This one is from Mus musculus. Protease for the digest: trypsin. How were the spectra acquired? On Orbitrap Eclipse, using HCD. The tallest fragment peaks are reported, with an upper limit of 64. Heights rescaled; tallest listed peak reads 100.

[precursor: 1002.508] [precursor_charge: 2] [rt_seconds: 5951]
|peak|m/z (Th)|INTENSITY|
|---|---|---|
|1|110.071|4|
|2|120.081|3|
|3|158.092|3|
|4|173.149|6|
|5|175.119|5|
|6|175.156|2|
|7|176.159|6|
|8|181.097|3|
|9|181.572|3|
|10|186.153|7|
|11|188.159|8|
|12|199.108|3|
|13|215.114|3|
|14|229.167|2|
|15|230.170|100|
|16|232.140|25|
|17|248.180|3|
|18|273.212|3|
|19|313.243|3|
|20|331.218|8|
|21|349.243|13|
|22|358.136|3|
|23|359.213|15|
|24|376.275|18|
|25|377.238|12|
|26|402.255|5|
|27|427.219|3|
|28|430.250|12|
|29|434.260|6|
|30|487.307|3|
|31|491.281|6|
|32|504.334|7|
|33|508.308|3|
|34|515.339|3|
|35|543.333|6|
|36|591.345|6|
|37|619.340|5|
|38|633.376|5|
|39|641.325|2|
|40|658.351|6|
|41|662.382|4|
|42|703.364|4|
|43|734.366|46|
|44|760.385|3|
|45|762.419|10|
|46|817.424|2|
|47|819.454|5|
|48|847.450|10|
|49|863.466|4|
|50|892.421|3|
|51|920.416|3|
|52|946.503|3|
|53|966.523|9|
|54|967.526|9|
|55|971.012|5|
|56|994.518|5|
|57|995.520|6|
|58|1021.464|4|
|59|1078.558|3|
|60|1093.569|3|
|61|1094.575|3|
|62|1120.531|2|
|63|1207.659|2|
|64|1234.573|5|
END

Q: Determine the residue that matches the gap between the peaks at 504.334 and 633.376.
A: Gap: 129.042 | Match: glutamate (E) | Residue mass: 129.043

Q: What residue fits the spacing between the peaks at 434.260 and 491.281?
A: Observed difference: 57.021. Matching residue: glycine (G). Residue mass: 57.021.

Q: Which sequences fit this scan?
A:
1. [+229.1629]-FGGQDIFM[+15.9949]TEEQK[+229.1629] (confidence 0.99)

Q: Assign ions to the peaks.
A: 120.081 [imm. F], 230.170 [intact tag], 349.243 [a1], 358.136 [int GGQD], 376.275 [y1], 377.238 [b1], 434.260 [b2], 487.307 [y2-NH3], 491.281 [b3], 504.334 [y2], 591.345 [a4], 619.340 [b4], 633.376 [y3], 734.366 [b5], 762.419 [y4], 819.454 [a6], 847.450 [b6], 863.466 [y5], 946.503 [y6-CH4SO], 966.523 [a7], 967.526 [a7 isotope], 994.518 [b7], 995.520 [b7 isotope], 1093.569 [y7-CH4SO], 1094.575 [y7-CH4SO isotope]
Likely co-fragmented peptide: [+229.1629]-EALC[+57.0215]GC[+57.0215]TVNIPTIDGR, charge 2, m/z 1003.01; its peaks: 175.119 [y1], 232.140 [y2], 430.250 [b2], 543.333 [b3], 658.351 [y6], 703.364 [b4], 760.385 [b5], 920.416 [b6], 1021.464 [b7], 1120.531 [b8], 1234.573 [b9]